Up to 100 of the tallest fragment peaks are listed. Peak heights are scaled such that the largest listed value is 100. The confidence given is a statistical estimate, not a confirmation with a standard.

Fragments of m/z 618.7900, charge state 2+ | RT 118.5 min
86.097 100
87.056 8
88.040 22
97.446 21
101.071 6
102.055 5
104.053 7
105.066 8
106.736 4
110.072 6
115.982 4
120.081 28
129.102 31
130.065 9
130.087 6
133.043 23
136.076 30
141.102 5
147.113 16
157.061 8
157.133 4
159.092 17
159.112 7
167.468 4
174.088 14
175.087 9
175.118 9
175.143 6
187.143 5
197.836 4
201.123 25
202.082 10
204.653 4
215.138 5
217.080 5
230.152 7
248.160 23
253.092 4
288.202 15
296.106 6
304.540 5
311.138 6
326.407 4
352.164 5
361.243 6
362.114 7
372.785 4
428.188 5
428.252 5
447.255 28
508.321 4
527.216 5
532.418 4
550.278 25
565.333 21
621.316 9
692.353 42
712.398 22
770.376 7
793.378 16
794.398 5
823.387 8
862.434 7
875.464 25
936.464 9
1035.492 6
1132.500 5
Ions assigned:
immonium L/I: 86.10
a1: 87.06
immonium F: 120.08
y1-H2O: 129.10
y1-NH3: 130.09
immonium C(cam): 133.04
immonium Y: 136.08
y1: 147.11
a2: 174.09
int. IT-CO: 187.14
b2: 202.08
int. IT: 215.14
y2-H2O: 230.15
y2: 248.16
int. YF: 311.14
int. FGF: 352.16
y3: 361.24
b3: 362.11
y5: 565.33
y6: 712.40
y7: 875.46
y8: 1035.49
Plausible peptides:
#1 NSC(cam)YFGFITK: 99%
PTMs: carbamidomethylation on C3 | Precursor mass error: +0.8 ppm | Matched intensity: 49% | Residues the ladder does not order: N1-S2, G6-F7

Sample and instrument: Biological source: Mus musculus. Recorded for this sample: material: whole brain lysate immunoprecipitate; treatment: control IgG IP; extract: gel plug in-gel tryptic digest. Proteins were subjected to digestion with trypsin. Mass spectrometer: Q Exactive Plus. Fragmentation method: HCD.